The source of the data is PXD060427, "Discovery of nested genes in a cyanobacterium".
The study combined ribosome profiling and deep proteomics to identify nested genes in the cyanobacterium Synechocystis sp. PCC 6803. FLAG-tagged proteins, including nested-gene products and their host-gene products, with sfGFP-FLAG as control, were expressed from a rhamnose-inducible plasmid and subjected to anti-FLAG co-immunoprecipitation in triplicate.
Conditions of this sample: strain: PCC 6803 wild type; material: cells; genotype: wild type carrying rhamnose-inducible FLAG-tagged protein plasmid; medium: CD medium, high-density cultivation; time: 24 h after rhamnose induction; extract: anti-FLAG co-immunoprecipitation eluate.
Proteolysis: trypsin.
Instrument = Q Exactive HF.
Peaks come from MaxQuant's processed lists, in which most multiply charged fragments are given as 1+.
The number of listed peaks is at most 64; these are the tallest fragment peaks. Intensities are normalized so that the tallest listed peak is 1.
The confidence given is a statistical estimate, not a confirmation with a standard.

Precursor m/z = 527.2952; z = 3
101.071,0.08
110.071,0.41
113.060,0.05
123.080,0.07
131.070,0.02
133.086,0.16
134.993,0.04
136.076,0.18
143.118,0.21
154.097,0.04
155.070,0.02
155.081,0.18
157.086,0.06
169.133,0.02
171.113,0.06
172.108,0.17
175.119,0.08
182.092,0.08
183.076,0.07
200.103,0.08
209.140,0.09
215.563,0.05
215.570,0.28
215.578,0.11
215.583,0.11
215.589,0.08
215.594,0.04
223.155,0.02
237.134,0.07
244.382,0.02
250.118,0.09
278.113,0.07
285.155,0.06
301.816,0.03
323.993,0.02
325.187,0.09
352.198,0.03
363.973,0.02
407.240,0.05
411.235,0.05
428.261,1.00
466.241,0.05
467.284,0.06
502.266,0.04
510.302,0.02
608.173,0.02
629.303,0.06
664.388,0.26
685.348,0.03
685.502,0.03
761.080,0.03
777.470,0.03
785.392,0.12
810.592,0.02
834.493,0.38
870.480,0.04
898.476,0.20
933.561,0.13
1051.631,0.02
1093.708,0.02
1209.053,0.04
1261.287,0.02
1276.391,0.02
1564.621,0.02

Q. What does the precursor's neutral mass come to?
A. A neutral mass of 1578.864 Da follows from (m/z − 1.00728) × 3.

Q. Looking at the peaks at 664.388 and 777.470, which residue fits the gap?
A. Observed difference: 113.082. Matching residue: leucine or isoleucine (L/I). Residue mass: 113.084.

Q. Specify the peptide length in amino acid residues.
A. Its length is 15 residues.

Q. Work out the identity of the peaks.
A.
| m/z | ion |
|---|---|
| 101.071 | a1 |
| 110.071 | immonium H |
| 136.076 | immonium Y |
| 143.118 | int(GL-CO) |
| 171.113 | int(GL) |
| 172.108 | a2 |
| 175.119 | y1 |
| 182.092 | b2-H2O |
| 183.076 | b2-NH3 |
| 200.103 | b2 |
| 209.140 | int(HV-CO) |
| 237.134 | int(HV) |
| 250.118 | int(NY-CO) |
| 278.113 | int(NY) |
| 285.155 | int(GLN) |
| 352.198 | b4-H2O |
| 407.240 | int(VGLH) |
| 411.235 | y4-NH3 |
| 428.261 | y4 |
| 466.241 | b5-H2O |
| 467.284 | y9++ |
| 510.302 | y5-NH3 |
| 629.303 | b6-H2O |
| 664.388 | y6 |
| 777.470 | y7 |
| 785.392 | b8-H2O |
| 834.493 | y8 |
| 898.476 | b9-H2O |
| 933.561 | y9 |

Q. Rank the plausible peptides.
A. QAGLNYVGLHVPVGR
ID confidence: 0.99

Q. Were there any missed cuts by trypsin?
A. None present.

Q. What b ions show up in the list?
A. b2.

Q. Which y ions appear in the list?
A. y1, y4, y6, y7, y8 and y9.

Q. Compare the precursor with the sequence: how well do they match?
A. The theoretical m/z is 527.2950, which gives an error of +0.4 ppm.